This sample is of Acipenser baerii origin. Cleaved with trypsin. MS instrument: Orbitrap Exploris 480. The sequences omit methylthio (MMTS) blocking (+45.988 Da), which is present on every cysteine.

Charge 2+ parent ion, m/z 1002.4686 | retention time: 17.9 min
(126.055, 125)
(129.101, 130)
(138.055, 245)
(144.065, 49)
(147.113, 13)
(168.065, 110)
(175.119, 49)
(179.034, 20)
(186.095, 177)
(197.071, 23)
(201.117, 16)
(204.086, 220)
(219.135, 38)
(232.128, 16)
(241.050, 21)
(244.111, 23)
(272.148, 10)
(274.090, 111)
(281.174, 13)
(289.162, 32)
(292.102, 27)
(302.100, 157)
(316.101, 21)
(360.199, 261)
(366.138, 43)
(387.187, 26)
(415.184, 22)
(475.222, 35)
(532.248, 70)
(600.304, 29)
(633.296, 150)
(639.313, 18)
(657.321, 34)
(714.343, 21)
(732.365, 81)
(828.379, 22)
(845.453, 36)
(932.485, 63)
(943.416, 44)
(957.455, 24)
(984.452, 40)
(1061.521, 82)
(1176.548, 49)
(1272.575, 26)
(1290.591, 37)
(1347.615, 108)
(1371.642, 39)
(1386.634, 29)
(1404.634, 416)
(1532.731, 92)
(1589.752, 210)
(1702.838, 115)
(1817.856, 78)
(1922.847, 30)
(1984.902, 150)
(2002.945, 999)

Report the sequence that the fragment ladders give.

In neutral form, the 2+ precursor at m/z 1002.4686 has a mass of 2002.923 Da.

For the y series, read from the C-terminus and start from water plus a proton (19.018):
y1 175.119: +156.101 = R
y? 289.162: +114.043 = a mass that would fit N, or G + G
y? 360.199: +71.037 = A
y? 475.222: +115.023 = a mass that would fit D
y? 532.248: +57.026 = G
y? 633.296: +101.048 = T
y? 732.365: +99.069 = V
y? 845.453: +113.088 = L/I
y? 932.485: +87.032 = S
y? 1061.521: +129.036 = E
y? 1176.548: +115.027 = D
y? 1290.591: +114.043 = N
y? 1347.615: +57.024 = G
y? 1404.634: +57.019 = G
y? 1532.731: +128.097 = K
y? 1589.752: +57.021 = G
y? 1702.838: +113.086 = L/I
y? 1817.856: +115.018 = D
From the last y ion to the whole peptide (MH+): 186.07 = a gap, perhaps W, or A + D, or E + G

Starting from a proton (1.007), the b series reads from the N-terminus:
b? 302.100: +301.093 = a gap, perhaps D + W
b? 415.184: +113.084 = L/I
b? 600.304: +185.120 = a gap, perhaps G + K
b? 657.321: +57.017 = G
b? 714.343: +57.022 = G
b? 828.379: +114.036 = N
b? 943.416: +115.037 = D
b? 1272.575: +329.159 = a gap of unknown composition
b? 1371.642: +99.067 = V

Reading, N- to C-terminus: {186.07}DLGKGGNDESLVTG{115.023}A{114.043}R (unresolved stretches are given as masses). Any L could be I.

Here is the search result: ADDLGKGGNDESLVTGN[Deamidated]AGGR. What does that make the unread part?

186.07 = AD (calculated 186.064)
115.023 = N[Deamidated] (calculated 115.027)
114.043 = GG (calculated 114.043)
Total: 2002.919 Da calculated, 2002.923 Da from the precursor.

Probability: 0.99
Labelled peaks: 175.119: y1, 289.162: y3, 302.100: b3, 360.199: y4, 387.187: a4, 415.184: b4, 475.222: y5, 532.248: y6, 600.304: b6, 633.296: y7, 639.313: b7-H2O, 657.321: b7, 714.343: b8, 732.365: y8, 828.379: b9, 845.453: y9, 932.485: y10, 943.416: b10, 1061.521: y11, 1176.548: y12, 1272.575: b13, 1290.591: y13, 1347.615: y14, 1371.642: b14, 1386.634: y15-H2O, 1404.634: y15, 1532.731: y16, 1589.752: y17, 1702.838: y18, 1817.856: y19